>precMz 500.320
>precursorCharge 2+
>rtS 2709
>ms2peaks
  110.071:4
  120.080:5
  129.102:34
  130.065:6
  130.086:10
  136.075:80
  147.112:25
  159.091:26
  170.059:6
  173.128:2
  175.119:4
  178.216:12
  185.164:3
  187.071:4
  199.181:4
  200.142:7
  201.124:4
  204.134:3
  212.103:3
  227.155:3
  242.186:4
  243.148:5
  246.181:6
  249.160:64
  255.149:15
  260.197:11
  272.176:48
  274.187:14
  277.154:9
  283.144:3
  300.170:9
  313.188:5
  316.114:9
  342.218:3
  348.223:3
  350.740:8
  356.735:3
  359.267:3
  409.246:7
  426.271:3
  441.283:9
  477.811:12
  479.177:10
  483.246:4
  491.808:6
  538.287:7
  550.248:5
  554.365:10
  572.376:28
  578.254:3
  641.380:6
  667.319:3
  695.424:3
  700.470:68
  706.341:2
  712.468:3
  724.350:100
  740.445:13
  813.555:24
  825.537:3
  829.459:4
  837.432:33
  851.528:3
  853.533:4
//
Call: WLKGGVVLK, confident, 99%
Modified residues: none | Matched intensity: 41% | Cleavages seen: 7 of 8 | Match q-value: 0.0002 | Source protein: Basigin (BSG, P35613) | Species: Homo sapiens | Stretches of unproven order: G5-V6
Interpreted peaks: y1-H2O 129.10, y1-NH3 130.09, y1 147.11, immonium W 159.09, y2-H2O 242.19, b4++ 243.15, y2 260.20, a2 272.18, b2 300.17, int GGVV 313.19, y7++ 350.74, y3 359.27, p-NH3++ 491.81, y6 572.38, b6 641.38, y7 700.47, b7 740.45, y8 813.56, a8 825.54, b8 853.53
Likely also present: YLGEEYVK [z=2] - y2 246.18, b2 277.15, y3 409.25, y4 538.29, y6 724.35, y7 837.43

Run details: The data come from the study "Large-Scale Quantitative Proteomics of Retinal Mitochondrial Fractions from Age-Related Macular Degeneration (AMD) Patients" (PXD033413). Taxon: Homo sapiens. Experimental condition: material: retinal pigment epithelium, organelle-enriched fraction; clinical group: no AMD (Minnesota Grading System stage 1). The digestion used trypsin. Acquired on Orbitrap Fusion Lumos.